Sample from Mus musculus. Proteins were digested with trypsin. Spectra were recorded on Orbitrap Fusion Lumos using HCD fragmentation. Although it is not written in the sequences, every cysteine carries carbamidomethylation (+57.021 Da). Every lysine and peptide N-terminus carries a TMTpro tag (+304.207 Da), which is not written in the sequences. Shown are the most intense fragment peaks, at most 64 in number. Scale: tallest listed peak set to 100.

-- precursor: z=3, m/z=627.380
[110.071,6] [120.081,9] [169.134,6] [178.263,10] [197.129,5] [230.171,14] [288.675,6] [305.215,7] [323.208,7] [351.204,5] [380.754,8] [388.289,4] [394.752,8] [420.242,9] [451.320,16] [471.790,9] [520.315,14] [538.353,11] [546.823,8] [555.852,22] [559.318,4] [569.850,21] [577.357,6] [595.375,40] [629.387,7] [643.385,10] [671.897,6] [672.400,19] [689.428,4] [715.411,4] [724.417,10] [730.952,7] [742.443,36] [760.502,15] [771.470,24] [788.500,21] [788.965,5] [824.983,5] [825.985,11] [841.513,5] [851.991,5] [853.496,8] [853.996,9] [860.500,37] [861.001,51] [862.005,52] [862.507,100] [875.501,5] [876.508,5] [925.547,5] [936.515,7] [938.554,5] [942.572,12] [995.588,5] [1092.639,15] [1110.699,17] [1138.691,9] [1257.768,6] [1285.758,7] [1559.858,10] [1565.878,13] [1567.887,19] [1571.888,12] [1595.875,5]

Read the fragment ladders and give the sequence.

The neutral mass of the precursor (m/z 627.380, 3+) is 1879.118 Da.

y ions, from the C-terminus, starting at water plus a proton (19.018):
y1 451.320: +432.302 = K(+304.21)
y2 538.353: +87.033 = S
y3 595.375: +57.022 = G
y4 742.443: +147.068 = F
y5 841.513: +99.070 = V
y7 995.588: +154.075 = a gap that could be G + P
y8 1092.639: +97.051 = P
Going from the last y ion to the whole peptide (MH+): 787.49 = residues not identified by this step

Reading the b ions from the N-terminus, with a proton (1.007) as the start:
b1 420.242: +419.235 = D with the terminal +304.21
b3 689.428: +269.186 = a gap that could be L/I + R
b4 788.500: +99.072 = V
b6 942.572: +154.072 = a gap that could be G + P
b8 1138.691: +196.119 = a gap that could be P + V
b9 1285.758: +147.067 = F
MH+ - H2O - last b ion: 576.36 = residues not identified by this step

Joining the ladders at b 942.572 and y 995.588: 57.03 = G
Joining the ladders at b 942.572 and y 841.513: 97.05 = P

Sequence with mass gaps: D(269.186 Da)VPGPVFGSK.

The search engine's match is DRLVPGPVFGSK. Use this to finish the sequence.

Gap 269.186 -> RL (269.185)
Whole peptide: calculated 1879.118 Da, measured 1879.118.

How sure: firm, 99%
Ions assigned: 120.081 [imm. F] | 169.134 [int VP-CO] | 197.129 [int VP] | 288.675 [b2^2] | 305.215 [cleaved tag] | 351.204 [int VPGP] | 394.752 [b4^2] | 420.242 [b1] | 451.320 [y1] | 471.790 [b6^2] | 520.315 [b7^2] | 538.353 [y2] | 546.823 [y8^2] | 559.318 [b2-NH3] | 569.850 [b8^2] | 595.375 [y3] | 643.385 [b9^2] | 671.897 [b10^2] | 672.400 [b3-NH3] | 689.428 [b3] | 715.411 [b11^2] | 730.952 [y11^2] | 742.443 [y4] | 760.502 [a4] | 771.470 [b4-NH3] | 788.500 [b4] | 841.513 [y5] | 925.547 [b6-NH3] | 942.572 [b6] | 995.588 [y7] | 1092.639 [y8] | 1110.699 [a8] | 1138.691 [b8] | 1257.768 [a9] | 1285.758 [b9]